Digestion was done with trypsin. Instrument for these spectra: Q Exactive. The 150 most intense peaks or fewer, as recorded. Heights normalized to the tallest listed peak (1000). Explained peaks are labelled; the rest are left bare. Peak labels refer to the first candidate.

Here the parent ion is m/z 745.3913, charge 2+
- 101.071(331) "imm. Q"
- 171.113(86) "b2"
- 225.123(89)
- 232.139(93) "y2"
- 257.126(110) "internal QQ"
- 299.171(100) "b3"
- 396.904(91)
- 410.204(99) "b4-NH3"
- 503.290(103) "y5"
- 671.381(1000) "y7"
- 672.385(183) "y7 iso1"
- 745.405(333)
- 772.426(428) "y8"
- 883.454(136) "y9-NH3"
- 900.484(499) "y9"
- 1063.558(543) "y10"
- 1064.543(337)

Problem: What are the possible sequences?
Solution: LGQQYQTPASAIGR (confidence 99%)

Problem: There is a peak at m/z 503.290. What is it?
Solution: The signal at m/z 503.290 is annotated y5: the last 5 residues (SAIGR), charge 1+.

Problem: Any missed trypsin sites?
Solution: None present.

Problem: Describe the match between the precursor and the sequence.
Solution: The mass error is -0.3 ppm, as the calculated m/z is 745.3915.

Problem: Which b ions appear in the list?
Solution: b2 and b3.